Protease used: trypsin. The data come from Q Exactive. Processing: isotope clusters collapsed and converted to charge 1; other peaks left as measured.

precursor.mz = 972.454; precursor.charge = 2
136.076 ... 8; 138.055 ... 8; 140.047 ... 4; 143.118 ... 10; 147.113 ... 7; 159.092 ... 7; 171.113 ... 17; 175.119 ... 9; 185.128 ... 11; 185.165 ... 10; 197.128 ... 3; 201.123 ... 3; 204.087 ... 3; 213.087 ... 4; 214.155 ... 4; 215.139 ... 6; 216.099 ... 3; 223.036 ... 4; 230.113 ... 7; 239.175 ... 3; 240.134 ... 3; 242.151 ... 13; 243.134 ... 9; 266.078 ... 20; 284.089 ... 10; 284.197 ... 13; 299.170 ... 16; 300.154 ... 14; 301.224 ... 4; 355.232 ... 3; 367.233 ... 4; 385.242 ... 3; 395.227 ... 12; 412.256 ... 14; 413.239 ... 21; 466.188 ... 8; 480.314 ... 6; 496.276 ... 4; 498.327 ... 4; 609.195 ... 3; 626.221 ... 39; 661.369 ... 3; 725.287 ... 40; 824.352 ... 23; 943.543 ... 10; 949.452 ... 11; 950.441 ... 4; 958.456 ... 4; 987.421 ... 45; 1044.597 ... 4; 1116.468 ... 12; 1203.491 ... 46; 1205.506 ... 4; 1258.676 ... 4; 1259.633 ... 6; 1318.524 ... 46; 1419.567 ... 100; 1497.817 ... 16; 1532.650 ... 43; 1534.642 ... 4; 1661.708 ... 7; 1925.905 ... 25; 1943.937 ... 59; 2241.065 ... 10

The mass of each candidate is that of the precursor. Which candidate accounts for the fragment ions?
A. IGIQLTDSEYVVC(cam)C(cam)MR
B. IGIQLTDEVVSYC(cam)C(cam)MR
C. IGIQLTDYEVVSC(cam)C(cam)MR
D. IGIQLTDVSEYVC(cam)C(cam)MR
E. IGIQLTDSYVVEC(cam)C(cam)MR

Choose A, IGIQLTDSEYVVC(cam)C(cam)MR. Matches (b and y ions) = 14 for A, 10 for B, 10 for C, 11 for D and 11 for E.

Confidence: almost certain
Assigned peaks: imm(Y) at 136.076, a2 at 143.118, b2 at 171.113, y1 at 175.119, int. LT-H2O at 197.128, int. IQ-CO at 214.155, int. LT at 215.139, int. IQ at 242.151, b3 at 284.197, int. GIQ at 299.170, int. IQL at 355.232, b4-NH3 at 395.227, b4 at 412.256, y3 at 466.188, y4-NH3 at 609.195, y4 at 626.221, y5 at 725.287, y6 at 824.352, y7 at 987.421, y8 at 1116.468, y9 at 1203.491, y10 at 1318.524, y11 at 1419.567, y12 at 1532.650